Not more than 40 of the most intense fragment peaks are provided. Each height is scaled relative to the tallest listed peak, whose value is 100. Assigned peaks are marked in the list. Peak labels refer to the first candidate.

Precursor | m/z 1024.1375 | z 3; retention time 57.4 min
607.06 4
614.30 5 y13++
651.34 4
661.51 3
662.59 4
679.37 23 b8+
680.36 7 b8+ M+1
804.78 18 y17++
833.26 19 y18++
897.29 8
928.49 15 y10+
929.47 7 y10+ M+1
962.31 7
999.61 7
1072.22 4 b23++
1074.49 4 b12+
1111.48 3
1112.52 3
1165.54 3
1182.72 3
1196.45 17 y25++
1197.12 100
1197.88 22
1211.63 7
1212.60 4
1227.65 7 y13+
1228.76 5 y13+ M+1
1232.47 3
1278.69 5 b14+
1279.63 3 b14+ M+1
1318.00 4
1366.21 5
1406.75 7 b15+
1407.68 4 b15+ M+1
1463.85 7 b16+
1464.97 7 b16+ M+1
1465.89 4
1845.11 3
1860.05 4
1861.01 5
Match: GLP(+15.99)GP(+15.99)PGAP(+15.99)GPQGFQGPPGEP(+15.99)GEPGGSGPM(+15.99)GPR - unlikely, 20%; alternatively GLP(+15.99)GP(+15.99)PGAP(+15.99)GPQGFQGPPGEP(+15.99)GEPGGSGPMGP(+15.99)R - unlikely, 10%
Too few site-determining ions to place the modification firmly.

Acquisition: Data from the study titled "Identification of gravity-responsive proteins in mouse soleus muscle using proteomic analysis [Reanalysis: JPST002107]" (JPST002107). The sample under study is from Mus musculus. Sample details: strain: C57BL/6J; material: soleus muscle; treatment: hypergravity. Proteolysis was carried out with trypsin. MS instrument: LTQ Orbitrap Elite. Fragment masses are of low resolution, good to about 0.5 m/z.